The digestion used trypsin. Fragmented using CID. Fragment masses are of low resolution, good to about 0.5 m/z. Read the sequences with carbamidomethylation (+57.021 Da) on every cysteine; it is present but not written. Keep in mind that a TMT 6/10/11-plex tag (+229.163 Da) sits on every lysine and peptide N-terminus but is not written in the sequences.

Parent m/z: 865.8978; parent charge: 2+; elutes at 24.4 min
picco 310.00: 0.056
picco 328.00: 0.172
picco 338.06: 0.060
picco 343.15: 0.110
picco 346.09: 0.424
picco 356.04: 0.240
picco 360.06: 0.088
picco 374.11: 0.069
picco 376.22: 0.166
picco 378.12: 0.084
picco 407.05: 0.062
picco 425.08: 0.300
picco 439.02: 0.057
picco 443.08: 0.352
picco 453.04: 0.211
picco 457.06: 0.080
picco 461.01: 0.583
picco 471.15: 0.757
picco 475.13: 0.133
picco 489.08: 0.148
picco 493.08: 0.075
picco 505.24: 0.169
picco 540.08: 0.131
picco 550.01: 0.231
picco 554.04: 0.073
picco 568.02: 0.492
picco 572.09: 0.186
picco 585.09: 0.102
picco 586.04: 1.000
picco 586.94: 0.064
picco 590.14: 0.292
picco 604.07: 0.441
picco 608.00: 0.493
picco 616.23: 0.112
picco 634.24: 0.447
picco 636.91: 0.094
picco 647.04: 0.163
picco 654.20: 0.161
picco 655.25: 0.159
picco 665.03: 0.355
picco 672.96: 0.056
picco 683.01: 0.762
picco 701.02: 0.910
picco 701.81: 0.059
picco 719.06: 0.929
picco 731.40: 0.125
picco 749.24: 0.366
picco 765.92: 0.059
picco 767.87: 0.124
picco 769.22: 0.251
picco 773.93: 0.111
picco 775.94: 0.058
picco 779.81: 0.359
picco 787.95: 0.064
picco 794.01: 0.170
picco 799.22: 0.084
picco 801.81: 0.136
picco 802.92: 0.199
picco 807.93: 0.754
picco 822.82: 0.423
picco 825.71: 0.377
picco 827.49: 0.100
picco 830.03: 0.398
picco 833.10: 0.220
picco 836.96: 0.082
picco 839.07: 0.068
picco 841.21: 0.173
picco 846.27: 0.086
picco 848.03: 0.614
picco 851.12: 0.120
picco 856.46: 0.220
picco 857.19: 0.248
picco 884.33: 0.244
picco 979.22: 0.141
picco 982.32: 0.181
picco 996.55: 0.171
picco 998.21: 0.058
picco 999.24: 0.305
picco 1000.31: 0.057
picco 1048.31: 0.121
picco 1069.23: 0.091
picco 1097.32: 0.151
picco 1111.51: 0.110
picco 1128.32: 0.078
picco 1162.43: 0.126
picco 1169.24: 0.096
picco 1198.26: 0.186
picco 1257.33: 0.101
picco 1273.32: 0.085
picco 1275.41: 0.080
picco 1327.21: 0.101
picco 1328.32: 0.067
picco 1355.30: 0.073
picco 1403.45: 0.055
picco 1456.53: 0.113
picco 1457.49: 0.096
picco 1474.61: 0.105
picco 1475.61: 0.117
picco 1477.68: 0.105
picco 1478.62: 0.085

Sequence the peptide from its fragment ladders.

Precursor m/z 865.8978, charge 2+, neutral mass 1729.781 Da.

Beginning at water plus a proton (19.018), read the y ions from the C-terminus:
y1 376.22: +357.20 = K(+229.16)
y2 505.24: +129.02 = E
y3 634.24: +129.00 = E
y4 749.24: +115.00 = D
y6 979.22: +229.98 = tentatively D + D, or E + T, or M + V, order unknown
Step from the last y ion to MH+: 751.57 = an unresolved gap

b ions, from the N-terminus, starting at a proton (1.007):
b1 343.15: +342.14 = L/I with the terminal +229.16
b2 471.15: +128.00 = Q
b3 585.09: +113.94 = N
b ion 982.32: +397.23 = an unresolved gap
b ion 1097.32: +115.00 = D
b ion 1355.30: +257.98 = perhaps E + E
Spacing between the final b ion and MH+ minus water: 357.48 = K(+229.16)

Given the precursor mass, the b ion at 585.09 and the y ion at 979.22 break bonds that are 167.49 apart: an unresolved gap

That gives LQN[gap 167.49][gap 229.98]DEEK; these steps do not settle the rest. L stands for leucine or isoleucine, which have the same mass.

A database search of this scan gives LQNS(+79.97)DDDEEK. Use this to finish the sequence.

The gap of 167.49 is S(+79.97), calculated 166.998.
The gap of 229.98 is DD, calculated 230.054.
Peptide mass: 1729.781 Da (calculated).

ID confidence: confident, 99%
Matched peaks: 376.22 (y1) | 505.24 (y2) | 634.24 (y3) | 749.24 (y4) | 979.22 (y6) | 343.15 (b1) | 471.15 (b2) | 585.09 (b3) | 982.32 (b6) | 1097.32 (b7) | 1355.30 (b9) | 616.23 (y3-H2O) | 846.27 (y5-H2O) | 1048.31 (y7-H3PO4) | 1162.43 (y8-H3PO4) | 453.04 (b2-H2O) | 654.20 (b4-H3PO4) | 769.22 (b5-H3PO4) | 884.33 (b6-H3PO4) | 999.24 (b7-H3PO4) | 1257.33 (b9-H3PO4) | 443.08 (a2) | 1000.31 (b7-H3PO4+i)